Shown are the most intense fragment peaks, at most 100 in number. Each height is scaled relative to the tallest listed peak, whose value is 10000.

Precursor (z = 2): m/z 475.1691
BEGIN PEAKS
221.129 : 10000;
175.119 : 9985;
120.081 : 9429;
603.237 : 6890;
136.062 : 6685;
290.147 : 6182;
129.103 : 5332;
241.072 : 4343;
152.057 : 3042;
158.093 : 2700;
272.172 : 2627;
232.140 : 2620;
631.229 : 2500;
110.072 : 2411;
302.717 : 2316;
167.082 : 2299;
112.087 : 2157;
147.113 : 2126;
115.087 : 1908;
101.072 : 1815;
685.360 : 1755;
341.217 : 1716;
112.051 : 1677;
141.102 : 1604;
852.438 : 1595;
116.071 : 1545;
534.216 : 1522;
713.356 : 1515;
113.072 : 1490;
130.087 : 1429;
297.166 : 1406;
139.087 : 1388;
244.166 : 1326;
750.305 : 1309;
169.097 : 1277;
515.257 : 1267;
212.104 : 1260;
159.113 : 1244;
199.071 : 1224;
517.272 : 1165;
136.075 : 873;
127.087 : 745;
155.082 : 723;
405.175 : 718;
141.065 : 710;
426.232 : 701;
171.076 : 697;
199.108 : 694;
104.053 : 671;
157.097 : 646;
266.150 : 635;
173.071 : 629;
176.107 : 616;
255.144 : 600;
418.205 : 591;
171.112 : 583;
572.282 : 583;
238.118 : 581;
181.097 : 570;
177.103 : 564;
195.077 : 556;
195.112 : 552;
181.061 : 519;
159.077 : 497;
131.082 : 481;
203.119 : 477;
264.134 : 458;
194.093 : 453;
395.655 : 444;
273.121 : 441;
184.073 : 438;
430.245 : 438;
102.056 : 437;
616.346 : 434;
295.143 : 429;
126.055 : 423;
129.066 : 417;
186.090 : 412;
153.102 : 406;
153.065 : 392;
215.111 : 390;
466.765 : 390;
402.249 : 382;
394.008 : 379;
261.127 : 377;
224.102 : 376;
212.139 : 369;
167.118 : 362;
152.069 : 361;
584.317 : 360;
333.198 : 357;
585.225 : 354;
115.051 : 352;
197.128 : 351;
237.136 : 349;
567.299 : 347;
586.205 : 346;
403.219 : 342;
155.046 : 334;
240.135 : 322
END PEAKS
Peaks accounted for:
175.119 y1+
290.147 y2+
405.175 y3+
534.216 y4+
158.093 y1-NH3+
273.121 y2-NH3+
603.237 y5-H3PO4+
750.305 y6-H3PO4+
221.129 a2+
102.056 imm. E
112.087 imm. R-NH3
120.081 imm. F
Plausible peptides: {"TFS[+79.9663]EDDR": "98%"}
Elemental formula: C35H53N10O19P
Theoretical neutral mass: 948.3226 Da
Cleavages seen: 4 of 6
Neutral mass: 948.324 Da

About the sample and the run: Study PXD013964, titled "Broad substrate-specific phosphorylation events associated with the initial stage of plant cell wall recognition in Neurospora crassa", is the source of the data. Sample origin: Neurospora crassa. Recorded for this sample: strain: FGSC 2489; genotype: wild type; medium: Vogel's salts, pre-grown on 2% sucrose; treatment: D-xylose; dose: 2 mM; time: 2 minute; extract: IMAC phosphopeptide enrichment. Instrument = Q Exactive.